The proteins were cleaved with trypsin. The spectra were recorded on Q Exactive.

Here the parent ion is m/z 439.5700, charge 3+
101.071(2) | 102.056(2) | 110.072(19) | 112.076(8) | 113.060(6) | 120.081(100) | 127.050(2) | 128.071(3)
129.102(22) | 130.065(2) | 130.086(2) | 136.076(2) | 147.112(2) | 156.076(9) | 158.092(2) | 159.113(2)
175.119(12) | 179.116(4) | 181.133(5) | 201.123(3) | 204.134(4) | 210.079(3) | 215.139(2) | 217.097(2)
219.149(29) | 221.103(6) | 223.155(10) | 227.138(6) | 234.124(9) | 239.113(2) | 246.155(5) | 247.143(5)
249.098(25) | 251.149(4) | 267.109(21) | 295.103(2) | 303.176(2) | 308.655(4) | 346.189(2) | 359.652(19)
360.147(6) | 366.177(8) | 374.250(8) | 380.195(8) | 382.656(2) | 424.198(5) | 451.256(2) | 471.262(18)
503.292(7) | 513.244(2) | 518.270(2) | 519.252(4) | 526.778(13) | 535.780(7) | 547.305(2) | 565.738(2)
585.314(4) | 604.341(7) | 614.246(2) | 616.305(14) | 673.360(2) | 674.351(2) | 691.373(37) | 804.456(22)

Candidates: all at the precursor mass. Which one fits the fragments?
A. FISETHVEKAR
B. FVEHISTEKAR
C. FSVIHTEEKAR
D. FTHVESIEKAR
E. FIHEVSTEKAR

B, which is FVEHISTEKAR. Per candidate, the matched b and y ions number 5 for A, 13 for B, 5 for C, 5 for D and 8 for E.

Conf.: secure, 99%
Labelled peaks: 175.119 (y(1)), 246.155 (y(2)), 374.250 (y(3)), 503.292 (y(4)), 604.341 (y(5)), 691.373 (y(6)), 346.189 (y(6)^2+), 804.456 (y(7)), 471.262 (y(8)^2+), 535.780 (y(9)^2+), 585.314 (y(10)^2+), 247.143 (b(2)), 513.244 (b(4)), 158.092 (y(1)-NH3), 179.116 (y(3)-NH3^2+), 673.360 (y(6)-H2O), 674.351 (y(6)-NH3), 526.778 (y(9)-H2O^2+), 219.149 (a(2)), 201.123 (IS internal), 223.155 (HI-CO internal), 239.113 (EH-CO internal), 249.098 (EH-H2O internal), 251.149 (HI internal), 267.109 (EH internal), 366.177 (VEH internal), 102.056 (imm(E)), 110.072 (imm(H)), 120.081 (imm(F))